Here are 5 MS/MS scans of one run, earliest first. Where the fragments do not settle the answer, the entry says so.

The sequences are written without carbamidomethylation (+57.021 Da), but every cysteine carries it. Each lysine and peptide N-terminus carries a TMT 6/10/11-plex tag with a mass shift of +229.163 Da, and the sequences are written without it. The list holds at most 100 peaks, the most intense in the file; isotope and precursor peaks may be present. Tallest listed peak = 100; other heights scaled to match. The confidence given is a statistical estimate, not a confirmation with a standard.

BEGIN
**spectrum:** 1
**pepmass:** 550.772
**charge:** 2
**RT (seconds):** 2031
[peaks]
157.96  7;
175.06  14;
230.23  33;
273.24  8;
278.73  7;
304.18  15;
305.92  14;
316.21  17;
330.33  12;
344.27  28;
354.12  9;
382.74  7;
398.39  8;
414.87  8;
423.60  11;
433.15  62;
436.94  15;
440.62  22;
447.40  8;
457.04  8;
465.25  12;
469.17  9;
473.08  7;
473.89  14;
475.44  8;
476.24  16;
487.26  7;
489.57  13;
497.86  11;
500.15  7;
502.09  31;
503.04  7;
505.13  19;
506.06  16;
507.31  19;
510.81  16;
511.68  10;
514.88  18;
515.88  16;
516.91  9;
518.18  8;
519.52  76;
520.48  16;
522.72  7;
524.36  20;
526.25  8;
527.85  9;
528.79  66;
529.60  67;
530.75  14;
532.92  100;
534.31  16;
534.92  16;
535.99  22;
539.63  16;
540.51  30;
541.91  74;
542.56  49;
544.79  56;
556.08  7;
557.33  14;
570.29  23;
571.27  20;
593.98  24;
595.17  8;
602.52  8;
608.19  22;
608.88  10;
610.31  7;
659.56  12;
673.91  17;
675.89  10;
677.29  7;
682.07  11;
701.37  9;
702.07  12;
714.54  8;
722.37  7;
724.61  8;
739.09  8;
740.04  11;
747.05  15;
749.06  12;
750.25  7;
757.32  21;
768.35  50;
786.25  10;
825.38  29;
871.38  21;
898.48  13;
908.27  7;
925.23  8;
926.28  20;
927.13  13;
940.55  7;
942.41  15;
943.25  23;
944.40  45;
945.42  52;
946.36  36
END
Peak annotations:
ion	m/z
y1 +R	175.06
y6	757.32
b1 +N	344.27
b2 +Y	507.31
b3 +T	608.19
b4 +C	768.35
b5 +G	825.38
b6-H2O	908.27
a1	316.21
parent-H2O²⁺	541.91
parent-NH3²⁺	542.56
Candidate: NYTCGTR
Estimated confidence: favoured
Measured neutral mass: 1099.529 Da

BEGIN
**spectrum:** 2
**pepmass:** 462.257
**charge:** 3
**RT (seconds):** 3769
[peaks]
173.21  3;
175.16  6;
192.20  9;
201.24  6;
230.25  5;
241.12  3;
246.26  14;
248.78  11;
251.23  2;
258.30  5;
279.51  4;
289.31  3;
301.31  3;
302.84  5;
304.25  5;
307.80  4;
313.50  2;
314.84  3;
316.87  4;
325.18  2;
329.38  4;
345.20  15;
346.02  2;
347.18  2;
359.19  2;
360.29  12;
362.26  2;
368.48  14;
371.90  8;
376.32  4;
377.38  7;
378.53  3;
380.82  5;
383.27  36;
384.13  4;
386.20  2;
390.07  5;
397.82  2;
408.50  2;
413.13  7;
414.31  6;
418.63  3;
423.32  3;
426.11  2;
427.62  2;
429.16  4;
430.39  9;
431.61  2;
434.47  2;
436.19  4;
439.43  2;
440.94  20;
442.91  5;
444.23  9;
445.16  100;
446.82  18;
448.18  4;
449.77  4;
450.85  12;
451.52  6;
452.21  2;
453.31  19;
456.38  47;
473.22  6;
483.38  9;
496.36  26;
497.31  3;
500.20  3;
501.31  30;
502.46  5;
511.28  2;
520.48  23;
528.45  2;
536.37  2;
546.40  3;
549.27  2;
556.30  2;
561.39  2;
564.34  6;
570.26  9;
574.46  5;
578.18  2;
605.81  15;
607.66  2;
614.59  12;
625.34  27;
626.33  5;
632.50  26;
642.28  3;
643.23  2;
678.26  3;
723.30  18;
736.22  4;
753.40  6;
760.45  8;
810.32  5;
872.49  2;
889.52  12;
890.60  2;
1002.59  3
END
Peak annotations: none
Candidate: no confident match
Measured neutral mass: 1383.749 Da

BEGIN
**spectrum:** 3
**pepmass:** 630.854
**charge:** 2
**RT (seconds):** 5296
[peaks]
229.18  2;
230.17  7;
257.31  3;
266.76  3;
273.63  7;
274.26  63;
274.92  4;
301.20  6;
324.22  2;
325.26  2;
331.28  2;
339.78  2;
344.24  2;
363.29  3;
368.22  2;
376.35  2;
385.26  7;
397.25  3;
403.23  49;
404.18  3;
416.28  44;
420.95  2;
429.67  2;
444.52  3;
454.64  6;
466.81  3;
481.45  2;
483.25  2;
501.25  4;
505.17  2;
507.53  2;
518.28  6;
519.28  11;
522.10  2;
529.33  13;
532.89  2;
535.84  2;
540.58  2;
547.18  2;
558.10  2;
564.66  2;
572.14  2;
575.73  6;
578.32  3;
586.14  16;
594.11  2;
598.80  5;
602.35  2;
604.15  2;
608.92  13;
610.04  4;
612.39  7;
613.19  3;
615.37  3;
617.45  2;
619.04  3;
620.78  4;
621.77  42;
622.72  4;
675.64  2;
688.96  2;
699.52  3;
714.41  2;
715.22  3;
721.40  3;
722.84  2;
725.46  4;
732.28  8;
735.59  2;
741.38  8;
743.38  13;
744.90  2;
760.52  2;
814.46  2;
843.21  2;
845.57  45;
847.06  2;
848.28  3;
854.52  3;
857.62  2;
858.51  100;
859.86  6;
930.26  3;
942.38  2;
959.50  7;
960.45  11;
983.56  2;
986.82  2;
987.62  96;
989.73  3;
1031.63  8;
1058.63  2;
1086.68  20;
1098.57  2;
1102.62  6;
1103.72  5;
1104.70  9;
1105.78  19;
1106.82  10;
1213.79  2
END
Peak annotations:
ion	m/z
y3 +DLR	403.23
y4 +D	518.28
b5	743.38
b6 +D	858.51
b8 +DL	1086.68
b4-H2O	612.39
b5-H2O	725.46
parent-H2O²⁺	621.77
y3 iso1	404.18
Candidate: TAVELDDLR
Estimated confidence: uncertain
Measured neutral mass: 1259.693 Da

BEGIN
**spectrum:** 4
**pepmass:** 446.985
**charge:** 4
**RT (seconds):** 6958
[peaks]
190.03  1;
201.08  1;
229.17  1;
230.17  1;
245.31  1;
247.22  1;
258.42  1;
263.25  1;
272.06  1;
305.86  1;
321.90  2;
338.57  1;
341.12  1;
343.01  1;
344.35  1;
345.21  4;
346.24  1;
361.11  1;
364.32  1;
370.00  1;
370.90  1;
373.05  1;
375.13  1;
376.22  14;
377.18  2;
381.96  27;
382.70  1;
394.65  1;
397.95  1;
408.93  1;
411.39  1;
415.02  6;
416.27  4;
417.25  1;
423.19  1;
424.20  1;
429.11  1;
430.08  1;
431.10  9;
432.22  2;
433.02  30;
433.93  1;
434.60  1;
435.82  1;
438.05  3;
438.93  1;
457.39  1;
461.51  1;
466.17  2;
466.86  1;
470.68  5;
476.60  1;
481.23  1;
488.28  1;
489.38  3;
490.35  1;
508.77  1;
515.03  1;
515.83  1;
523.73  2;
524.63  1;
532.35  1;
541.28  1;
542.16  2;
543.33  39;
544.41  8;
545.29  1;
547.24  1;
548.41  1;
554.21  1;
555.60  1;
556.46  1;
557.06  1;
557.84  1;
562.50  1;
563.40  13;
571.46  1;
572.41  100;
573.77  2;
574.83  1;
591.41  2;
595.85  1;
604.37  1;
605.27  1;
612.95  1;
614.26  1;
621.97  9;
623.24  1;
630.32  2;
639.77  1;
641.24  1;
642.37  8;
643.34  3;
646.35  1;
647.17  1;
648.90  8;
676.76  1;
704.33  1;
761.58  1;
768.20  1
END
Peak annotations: none
Candidate: not identified
Measured neutral mass: 1783.911 Da

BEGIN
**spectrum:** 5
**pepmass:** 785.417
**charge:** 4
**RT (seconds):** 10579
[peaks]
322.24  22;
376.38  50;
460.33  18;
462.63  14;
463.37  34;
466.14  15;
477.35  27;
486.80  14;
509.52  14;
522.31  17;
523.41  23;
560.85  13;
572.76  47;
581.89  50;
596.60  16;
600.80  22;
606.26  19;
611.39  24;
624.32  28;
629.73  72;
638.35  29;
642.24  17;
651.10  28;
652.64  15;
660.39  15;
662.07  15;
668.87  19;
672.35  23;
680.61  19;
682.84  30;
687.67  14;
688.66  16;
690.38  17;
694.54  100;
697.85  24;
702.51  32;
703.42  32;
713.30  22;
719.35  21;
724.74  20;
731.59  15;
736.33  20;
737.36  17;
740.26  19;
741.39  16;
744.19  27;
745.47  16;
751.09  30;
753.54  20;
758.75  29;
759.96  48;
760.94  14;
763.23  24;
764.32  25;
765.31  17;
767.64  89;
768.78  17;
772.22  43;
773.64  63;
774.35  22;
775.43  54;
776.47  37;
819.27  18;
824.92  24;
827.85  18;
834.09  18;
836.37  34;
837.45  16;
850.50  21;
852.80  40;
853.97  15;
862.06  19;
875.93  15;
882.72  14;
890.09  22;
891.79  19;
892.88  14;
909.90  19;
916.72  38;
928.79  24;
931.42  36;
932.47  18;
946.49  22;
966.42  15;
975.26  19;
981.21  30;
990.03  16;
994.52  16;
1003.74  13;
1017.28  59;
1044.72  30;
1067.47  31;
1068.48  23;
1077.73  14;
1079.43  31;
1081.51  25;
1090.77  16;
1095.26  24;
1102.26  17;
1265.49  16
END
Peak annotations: none
Candidate: unknown
Measured neutral mass: 3137.639 Da

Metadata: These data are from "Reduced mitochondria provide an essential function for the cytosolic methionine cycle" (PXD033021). Species: Paratrimastix pyriformis. Experimental condition: material: cells; tmt channels: differential centrifugation subcellular fractions (LOPIT). Proteolysis: trypsin. Run on Orbitrap Fusion, fragmented with CID. The fragment scans are low resolution (about ±0.5 m/z).